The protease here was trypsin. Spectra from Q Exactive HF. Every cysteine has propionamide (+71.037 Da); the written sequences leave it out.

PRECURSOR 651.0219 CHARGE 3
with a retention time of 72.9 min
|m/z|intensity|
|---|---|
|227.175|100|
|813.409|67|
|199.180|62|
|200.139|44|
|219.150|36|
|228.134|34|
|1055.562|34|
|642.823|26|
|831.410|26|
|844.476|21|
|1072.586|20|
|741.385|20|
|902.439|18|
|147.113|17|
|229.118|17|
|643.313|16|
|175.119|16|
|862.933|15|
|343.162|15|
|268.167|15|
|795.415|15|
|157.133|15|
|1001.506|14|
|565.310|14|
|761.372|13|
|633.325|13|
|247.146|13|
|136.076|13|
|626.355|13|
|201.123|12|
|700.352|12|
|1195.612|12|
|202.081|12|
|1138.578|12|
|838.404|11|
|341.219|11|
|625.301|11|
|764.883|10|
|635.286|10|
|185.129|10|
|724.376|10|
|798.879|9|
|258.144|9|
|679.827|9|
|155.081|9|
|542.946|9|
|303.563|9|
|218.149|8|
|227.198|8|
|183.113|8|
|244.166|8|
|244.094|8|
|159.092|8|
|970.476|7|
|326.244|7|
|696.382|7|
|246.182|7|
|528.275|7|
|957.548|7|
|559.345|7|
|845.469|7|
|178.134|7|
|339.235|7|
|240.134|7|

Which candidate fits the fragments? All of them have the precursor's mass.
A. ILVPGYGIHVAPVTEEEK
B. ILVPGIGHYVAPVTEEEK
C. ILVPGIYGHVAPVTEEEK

C fits best.

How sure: almost certain, 99%
Assignments: immonium Y = 136.076; y1 = 147.113; a2 = 199.180; b2 = 227.175; y2-18 = 258.144; internal-PGI = 268.167; b3 = 326.244; y5 = 635.286; y12^2 = 679.827; y14^2 = 764.883; y15^2 = 813.409; y7 = 831.410; y16^2 = 862.933; y8 = 902.439; y9 = 1001.506; y10 = 1138.578; y11 = 1195.612